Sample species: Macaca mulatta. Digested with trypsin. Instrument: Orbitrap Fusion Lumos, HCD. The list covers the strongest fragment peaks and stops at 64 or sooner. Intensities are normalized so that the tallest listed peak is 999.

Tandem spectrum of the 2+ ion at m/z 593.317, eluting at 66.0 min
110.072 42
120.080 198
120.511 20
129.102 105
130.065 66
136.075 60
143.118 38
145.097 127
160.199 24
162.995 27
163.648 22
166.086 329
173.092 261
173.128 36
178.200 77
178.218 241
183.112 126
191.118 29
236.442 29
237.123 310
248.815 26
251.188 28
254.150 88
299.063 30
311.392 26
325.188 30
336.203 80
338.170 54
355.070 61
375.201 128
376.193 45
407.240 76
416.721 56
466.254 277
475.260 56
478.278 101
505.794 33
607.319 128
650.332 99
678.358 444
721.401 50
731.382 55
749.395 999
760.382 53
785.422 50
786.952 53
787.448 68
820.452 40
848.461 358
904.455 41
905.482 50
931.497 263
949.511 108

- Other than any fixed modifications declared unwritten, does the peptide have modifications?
  None to report.

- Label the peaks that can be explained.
  immonium H = 110.072, immonium F = 120.080, int(TA-CO) = 145.097, y1 = 166.086, int(TA) = 173.092, y2 = 237.123, b3 = 336.203, y3 = 338.170, b8²⁺ = 375.201, b4 = 407.240, b10-H2O²⁺ = 466.254, b10²⁺ = 475.260, b5 = 478.278, b6 = 607.319, b7 = 678.358, a8 = 721.401, b8-H2O = 731.382, b8 = 749.395, b9 = 848.461, b10-H2O = 931.497, b10 = 949.511

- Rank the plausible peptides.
  VVHAAEAAVTAF (confidence 0.99)

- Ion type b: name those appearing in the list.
  b3, b4, b5, b6, b7, b8, b9 and b10.

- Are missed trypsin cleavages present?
  It has none.

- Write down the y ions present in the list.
  y1, y2 and y3.